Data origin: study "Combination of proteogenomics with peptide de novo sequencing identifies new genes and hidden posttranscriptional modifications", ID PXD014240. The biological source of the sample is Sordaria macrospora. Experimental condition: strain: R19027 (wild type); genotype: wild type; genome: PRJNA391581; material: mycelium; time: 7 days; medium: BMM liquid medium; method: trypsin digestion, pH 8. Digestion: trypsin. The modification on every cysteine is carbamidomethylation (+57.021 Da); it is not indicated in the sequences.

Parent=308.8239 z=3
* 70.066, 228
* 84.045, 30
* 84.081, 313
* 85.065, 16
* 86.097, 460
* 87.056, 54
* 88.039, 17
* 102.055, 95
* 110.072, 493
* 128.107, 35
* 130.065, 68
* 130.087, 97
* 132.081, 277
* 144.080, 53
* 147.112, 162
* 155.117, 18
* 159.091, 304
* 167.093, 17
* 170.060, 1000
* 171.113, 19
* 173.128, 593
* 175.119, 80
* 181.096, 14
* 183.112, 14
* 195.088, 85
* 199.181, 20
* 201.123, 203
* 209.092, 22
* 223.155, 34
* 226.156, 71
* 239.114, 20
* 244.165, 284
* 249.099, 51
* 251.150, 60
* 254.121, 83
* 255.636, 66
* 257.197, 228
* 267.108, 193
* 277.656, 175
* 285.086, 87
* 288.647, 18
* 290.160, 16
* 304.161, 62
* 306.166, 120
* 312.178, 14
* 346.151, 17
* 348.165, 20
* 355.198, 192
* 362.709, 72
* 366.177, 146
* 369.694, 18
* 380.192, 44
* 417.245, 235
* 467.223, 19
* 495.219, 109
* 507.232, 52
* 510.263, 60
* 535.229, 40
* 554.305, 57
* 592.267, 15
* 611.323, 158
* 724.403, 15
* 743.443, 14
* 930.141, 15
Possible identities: {"WDLHEPK": "almost certain, 99%"}
PTMs: none; Chemical formula: C43H61N11O12; Calculated mass: 923.4501 Da; Mass error: -0.3 ppm; Bond coverage: 5 of 6; Protein match: Glutaminase A (SMACR_02525, A0A8S8ZQD4); Location: 175-181; Protein's organism: Sordaria macrospora; Observed mass: 923.450 Da
Ions assigned: 147.112 is y1, 244.165 is y2, 510.263 is y4, 255.636 is y4²⁺, 312.178 is y5²⁺, 369.694 is y6²⁺, 130.087 is y1-NH3, 226.156 is y2-H2O, 355.198 is y3-H2O, 366.177 is internal-DLH, 380.192 is internal-LHE, 495.219 is internal-DLHE, 70.066 is imm(P), 84.045 is imm(E-H2O), 84.081 is imm(K-NH3), 86.097 is imm(L/I), 88.039 is imm(D), 102.055 is imm(E), 110.072 is imm(H), 159.091 is imm(W)
Probably co-isolated: SLLGHLER (3+), giving 175.119 is y1, 201.123 is b2, 304.161 is y2, 417.245 is y3, 554.305 is y4, 611.323 is y5, 724.403 is y6